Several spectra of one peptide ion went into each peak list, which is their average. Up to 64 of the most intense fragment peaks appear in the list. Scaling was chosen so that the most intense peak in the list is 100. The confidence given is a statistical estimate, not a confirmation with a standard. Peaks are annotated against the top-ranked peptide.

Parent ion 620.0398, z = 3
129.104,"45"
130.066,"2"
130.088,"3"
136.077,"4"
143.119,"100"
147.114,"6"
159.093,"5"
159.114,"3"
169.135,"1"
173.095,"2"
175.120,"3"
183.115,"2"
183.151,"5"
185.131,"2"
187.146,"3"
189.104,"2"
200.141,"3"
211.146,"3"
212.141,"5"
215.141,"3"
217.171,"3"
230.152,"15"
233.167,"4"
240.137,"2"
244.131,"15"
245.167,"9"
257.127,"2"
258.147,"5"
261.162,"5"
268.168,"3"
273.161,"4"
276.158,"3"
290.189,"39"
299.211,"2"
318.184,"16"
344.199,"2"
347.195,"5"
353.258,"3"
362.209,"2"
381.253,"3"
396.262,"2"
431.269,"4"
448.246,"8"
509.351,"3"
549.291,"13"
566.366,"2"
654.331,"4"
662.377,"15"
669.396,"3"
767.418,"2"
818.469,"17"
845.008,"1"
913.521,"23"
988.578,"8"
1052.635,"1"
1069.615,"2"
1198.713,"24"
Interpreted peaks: 147.11 -> y1 +K, 276.16 -> y2 +E, 347.20 -> y3 +A, 448.25 -> y4 +T, 549.29 -> y5 +T, 662.38 -> y6 +L, 818.47 -> y8 +GV, 988.58 -> y10 +GI, 1198.71 -> y12 +PL, 318.18 -> b2 +(+57.02)-LF, 431.27 -> b3 +L, 129.10 -> y1-H2O, 130.09 -> y1-NH3, 258.15 -> y2-H2O, 143.12 -> a1, 290.19 -> a2, 173.10 -> internal TA, 183.15 -> internal PL-CO, 187.15 -> internal LT-CO, 211.15 -> internal PL, 212.14 -> internal TK-H2O, 215.14 -> internal LT, 230.15 -> internal TK, 233.17 -> internal FL-CO, 261.16 -> internal FL, 268.17 -> internal PLG, 344.20 -> internal FLT-H2O, 362.21 -> internal FLT, 381.25 -> internal PLGI, 396.26 -> internal KPLG
Peptide call: (+57.02)-LFLTKPLGIGVLTTAEK - 98%
Elemental formula: C87H148N20O24
Calculated monoisotopic mass: 1857.0975 Da
Backbone bonds with an ion: 11 of 16

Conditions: The sample analysed here came from Escherichia coli. Fragmentation used: HCD.